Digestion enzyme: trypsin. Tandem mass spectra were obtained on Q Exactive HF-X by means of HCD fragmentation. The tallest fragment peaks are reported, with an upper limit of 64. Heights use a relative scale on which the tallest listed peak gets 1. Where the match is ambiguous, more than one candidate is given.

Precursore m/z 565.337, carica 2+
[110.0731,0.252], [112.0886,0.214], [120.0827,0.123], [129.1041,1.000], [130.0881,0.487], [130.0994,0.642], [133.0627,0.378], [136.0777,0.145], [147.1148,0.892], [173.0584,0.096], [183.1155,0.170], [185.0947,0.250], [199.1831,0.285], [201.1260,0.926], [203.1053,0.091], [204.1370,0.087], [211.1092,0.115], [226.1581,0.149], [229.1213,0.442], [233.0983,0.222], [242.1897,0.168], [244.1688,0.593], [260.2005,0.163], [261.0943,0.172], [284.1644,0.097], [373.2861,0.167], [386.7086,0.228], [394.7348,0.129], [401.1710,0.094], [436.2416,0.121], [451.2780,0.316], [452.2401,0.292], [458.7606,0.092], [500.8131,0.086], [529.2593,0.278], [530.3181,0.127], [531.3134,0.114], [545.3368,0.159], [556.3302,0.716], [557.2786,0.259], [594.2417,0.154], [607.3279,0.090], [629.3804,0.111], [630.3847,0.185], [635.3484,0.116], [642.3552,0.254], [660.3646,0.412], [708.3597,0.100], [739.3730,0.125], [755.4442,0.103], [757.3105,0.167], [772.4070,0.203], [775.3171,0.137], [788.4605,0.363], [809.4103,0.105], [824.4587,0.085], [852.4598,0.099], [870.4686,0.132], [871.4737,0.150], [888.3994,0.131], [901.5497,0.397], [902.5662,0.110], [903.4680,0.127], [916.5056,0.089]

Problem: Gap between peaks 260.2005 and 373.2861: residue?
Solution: The residue matching the gap of 113.0856 is leucine or isoleucine (L/I), residue mass 113.0841.

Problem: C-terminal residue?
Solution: Lysine (K)

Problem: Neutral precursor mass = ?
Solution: Applying (m/z − 1.00728) × 2 yields 1128.659 Da.

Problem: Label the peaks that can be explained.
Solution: y1+ +K = 147.1148; y2+ +I = 260.2005; y3+ +L = 373.2861; y5+ +GD = 545.3368; y6+ +D = 660.3646; y7+ +K = 788.4605; y7++ = 394.7348; y8+ +L = 901.5497; y8++ = 451.2780; y9++ +V = 500.8131; b2+ +EV = 229.1213; b6+ = 642.3552; b8+ +DL = 870.4686; y1-H2O+ = 129.1041; y1-NH3+ = 130.0881; y2-H2O+ = 242.1897; b2-H2O+ = 211.1092; b5-H2O++ = 284.1644; b7-H2O+ = 739.3730; b8-H2O+ = 852.4598; a2+ = 201.1260; p-H2O++ = 556.3302; DG internal = 173.0584; DGDL internal = 401.1710

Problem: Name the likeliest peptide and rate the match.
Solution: EVLKDGDLIK
Reliability: 99%
Looks chimeric with: EMVHDYLPK (2+), giving y2+ = 244.1688; b2+ = 261.0943; y5+ = 635.3484; y6+ = 772.4070; b6+ = 775.3171; y7+ = 871.4737; b7+ = 888.3994